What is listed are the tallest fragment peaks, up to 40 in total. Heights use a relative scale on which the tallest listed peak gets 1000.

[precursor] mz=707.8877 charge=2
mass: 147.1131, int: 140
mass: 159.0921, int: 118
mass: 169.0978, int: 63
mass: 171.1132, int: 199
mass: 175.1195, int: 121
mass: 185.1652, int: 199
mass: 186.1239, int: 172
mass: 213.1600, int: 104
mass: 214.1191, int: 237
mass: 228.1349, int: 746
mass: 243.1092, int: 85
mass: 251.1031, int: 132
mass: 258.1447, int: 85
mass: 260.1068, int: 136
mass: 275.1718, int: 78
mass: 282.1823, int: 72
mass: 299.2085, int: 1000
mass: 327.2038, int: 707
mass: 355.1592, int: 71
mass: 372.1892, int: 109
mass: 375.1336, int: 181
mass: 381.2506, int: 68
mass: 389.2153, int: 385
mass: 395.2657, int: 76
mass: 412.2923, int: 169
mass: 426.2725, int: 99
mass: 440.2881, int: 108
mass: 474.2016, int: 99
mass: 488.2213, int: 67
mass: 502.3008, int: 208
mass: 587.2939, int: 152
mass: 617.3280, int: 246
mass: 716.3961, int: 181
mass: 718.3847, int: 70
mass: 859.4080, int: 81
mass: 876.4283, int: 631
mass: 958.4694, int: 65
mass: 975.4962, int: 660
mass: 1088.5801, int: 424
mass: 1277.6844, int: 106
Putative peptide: LGGVIVC[+57.0215]VDINQK (high, 99%)
PTMs: carbamidomethylation on C7; Molecular formula: C61H107N17O19S; Calculated monoisotopic mass: 1413.7650 Da; Precursor error: -2.9 ppm; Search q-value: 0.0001; Precursor neutral mass: 1413.761 Da; Residues the ladder does not order: L1-G2
Ion assignments:
147.1131: y1
171.1132: b2
185.1652: int. VI-CO
213.1600: int. VI
214.1191: int. GGV
228.1349: b3
243.1092: int. NQ
258.1447: y2-NH3
260.1068: int. VC[+57.0215]
275.1718: y2
299.2085: a4
327.2038: b4
372.1892: y3-NH3
375.1336: int. C[+57.0215]VD
389.2153: y3
412.2923: a5
440.2881: b5
474.2016: int. VC[+57.0215]VD
488.2213: int. C[+57.0215]VDI
502.3008: y4
617.3280: y5
716.3961: y6
859.4080: y7-NH3
876.4283: y7
958.4694: y8-NH3
975.4962: y8
1088.5801: y9

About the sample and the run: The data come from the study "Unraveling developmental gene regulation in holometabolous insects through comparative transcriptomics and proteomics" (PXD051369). Sample: Bombyx mori. Experimental condition: material: whole animal; time: egg, freshly laid (white); stage: egg. The enzyme used for digestion was trypsin. Instrument = Orbitrap Exploris 480; fragmentation = HCD.